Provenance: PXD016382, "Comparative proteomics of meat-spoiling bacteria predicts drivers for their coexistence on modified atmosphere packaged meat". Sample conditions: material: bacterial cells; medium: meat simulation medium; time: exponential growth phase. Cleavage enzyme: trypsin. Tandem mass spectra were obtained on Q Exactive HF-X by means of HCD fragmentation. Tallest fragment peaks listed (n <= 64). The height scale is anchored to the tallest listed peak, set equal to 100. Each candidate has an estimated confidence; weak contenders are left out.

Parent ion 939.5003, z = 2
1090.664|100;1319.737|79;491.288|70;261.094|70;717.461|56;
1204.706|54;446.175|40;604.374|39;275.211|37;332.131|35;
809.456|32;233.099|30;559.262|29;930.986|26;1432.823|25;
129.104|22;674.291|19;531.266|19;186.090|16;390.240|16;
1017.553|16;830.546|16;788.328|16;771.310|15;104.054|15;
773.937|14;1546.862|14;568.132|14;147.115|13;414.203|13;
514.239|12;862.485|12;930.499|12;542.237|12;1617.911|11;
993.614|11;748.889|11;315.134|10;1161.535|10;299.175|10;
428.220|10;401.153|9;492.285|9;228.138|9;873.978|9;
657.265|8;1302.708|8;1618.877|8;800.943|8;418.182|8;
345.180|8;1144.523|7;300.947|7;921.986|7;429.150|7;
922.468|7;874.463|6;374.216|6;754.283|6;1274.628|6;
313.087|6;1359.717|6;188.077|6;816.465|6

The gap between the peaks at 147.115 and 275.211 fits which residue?
A residue mass of 128.095, that of lysine (K), matches the observed gap of 128.096.

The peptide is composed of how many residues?
A total of 16 residues.

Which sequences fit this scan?
MEANLDNPYILITDKK
P(correct): 99%

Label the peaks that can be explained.
147.115,y(1)
275.211,y(2)
390.240,y(3)
491.288,y(4)
604.374,y(5)
717.461,y(6)
830.546,y(7)
993.614,y(8)
1090.664,y(9)
1204.706,y(10)
1319.737,y(11)
1432.823,y(12)
1546.862,y(13)
773.937,y(13) 2+
1617.911,y(14)
809.456,y(14) 2+
873.978,y(15) 2+
261.094,b(2)
332.131,b(3)
446.175,b(4)
559.262,b(5)
674.291,b(6)
788.328,b(7)
1161.535,b(10)
1274.628,b(11)
129.104,y(1)-H2O
1302.708,y(11)-NH3
800.943,y(14)-NH3 2+
429.150,b(4)-NH3
542.237,b(5)-NH3
657.265,b(6)-NH3
771.310,b(7)-NH3
1144.523,b(10)-NH3
233.099,a(2)
418.182,a(4)
531.266,a(5)
930.499,parent-H2O 2+
930.986,parent-NH3 2+
186.090,internal AN
228.138,internal NL
299.175,internal ANL
315.134,internal EAN
345.180,internal TDK
414.203,internal ANLD
428.220,internal EANL
104.054,imm M

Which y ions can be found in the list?
y1, y2, y3, y4, y5, y6, y7, y8, y9, y10, y11, y12, y13, y14 and y15.

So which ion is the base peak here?
m/z 1090.664 represents y(9), namely the last 9 residues (PYILITDKK), charge 1+.

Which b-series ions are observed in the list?
b2, b3, b4, b5, b6, b7, b10 and b11.